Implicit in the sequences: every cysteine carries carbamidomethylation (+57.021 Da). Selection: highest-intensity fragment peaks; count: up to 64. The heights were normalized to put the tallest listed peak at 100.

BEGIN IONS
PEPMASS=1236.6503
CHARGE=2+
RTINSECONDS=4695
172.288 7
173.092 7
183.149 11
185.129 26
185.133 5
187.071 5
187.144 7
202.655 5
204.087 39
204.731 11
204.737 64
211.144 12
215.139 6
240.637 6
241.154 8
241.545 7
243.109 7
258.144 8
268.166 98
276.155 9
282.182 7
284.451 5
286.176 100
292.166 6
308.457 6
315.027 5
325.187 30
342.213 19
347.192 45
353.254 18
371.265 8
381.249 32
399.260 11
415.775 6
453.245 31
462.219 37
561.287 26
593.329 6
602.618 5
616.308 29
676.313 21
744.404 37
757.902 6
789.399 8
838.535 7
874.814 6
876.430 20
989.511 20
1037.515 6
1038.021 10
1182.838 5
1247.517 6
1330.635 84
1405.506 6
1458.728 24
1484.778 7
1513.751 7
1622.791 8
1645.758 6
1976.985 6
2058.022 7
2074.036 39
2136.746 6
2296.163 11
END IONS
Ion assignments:
mz,ion
276.155,y2 +EK
347.192,y3 +A
462.219,y4 +D
561.287,y5 +V
676.313,y6 +D
789.399,y7 +L
876.430,y8 +S
989.511,y9 +I
1330.635,y12 +PED
1458.728,y13 +K
1976.985,y17
2074.036,y18 +P
1037.515,y18(2+)
185.129,b2 +IA
286.176,b3 +T
399.260,b4 +I
258.144,y2-18
268.166,b3-18
381.249,b4-18
371.265,a4
173.092,AT internal
183.149,IP-28 internal
187.071,DA internal
187.144,TI-28 internal
211.144,IP internal
215.139,TI internal
243.109,NQ internal
292.166,YK internal
325.187,PLN internal
453.245,PLNQ internal
616.308,PLNQY internal
744.404,PLNQYK internal
1038.021,y18(2+) M+1
Peptide call: IATIPLNQYKPEDISLDVDAEK
Posterior probability: 99%
PTMs: none
Chemical formula: C110H178N26O38
Share of listed intensity explained: 72%
Bonds covered: 14 of 21
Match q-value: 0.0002
Measured neutral mass: 2471.286 Da
Residues whose order the peaks leave open: I1-A2, L6-Y9, P11-D13, E21-K22

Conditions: Proteins were digested with trypsin. The mass spectrometer was Q Exactive.